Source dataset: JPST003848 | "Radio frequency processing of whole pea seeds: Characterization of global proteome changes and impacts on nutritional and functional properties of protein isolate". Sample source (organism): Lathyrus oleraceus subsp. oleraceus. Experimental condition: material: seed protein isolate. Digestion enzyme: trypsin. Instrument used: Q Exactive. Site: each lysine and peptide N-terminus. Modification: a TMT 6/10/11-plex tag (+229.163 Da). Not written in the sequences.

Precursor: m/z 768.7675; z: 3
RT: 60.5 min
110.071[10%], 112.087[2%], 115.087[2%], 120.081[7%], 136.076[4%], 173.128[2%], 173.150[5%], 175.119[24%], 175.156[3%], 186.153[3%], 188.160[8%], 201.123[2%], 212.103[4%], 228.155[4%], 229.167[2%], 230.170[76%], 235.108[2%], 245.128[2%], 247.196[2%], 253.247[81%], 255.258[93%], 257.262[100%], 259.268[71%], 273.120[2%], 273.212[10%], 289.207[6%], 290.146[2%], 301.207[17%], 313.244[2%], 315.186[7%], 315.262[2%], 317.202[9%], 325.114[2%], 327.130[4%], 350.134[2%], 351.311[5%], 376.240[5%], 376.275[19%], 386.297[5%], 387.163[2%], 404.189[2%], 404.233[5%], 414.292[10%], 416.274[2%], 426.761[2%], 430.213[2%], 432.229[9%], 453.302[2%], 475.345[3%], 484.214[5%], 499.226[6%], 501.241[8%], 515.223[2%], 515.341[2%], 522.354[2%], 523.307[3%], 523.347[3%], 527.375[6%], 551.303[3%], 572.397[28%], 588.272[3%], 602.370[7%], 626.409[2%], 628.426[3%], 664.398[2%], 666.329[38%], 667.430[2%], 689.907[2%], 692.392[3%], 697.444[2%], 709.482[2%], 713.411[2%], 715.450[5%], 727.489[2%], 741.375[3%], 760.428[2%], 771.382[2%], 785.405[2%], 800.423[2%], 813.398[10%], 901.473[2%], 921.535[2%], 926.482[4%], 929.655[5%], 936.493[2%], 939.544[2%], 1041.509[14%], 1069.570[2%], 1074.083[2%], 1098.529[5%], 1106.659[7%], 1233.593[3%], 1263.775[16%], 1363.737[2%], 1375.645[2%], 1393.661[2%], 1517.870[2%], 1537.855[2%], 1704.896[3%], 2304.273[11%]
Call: SSFDFIDGYNKPVK
Confidence: very strong
Also possible: none
Modified residues: only the fixed ones
Calculated monoisotopic mass: 2303.2770 Da
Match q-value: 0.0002
Source protein: Starch synthase, chloroplastic/amyloplastic (KIW84_061429, A0A9D4W5M6)
Location: 282-295
Precursor neutral mass: 2303.281 Da
Peak annotations:
y1	376.275
y2	475.345
y3	572.397
y4	929.655
y5++	522.354
y7	1263.775
y8++	689.907
b1	317.202
b2	404.233
b3	551.303
b4	666.329
b5	813.398
b6	926.482
b7	1041.509
b8	1098.529
b10	1375.645
a1	289.207
a2	376.240
a3	523.307
a5	785.405
precursor	2304.273
SFD internal	350.134
GYNK internal	692.392
F immonium	120.081
Y immonium	136.076
tag ion	230.170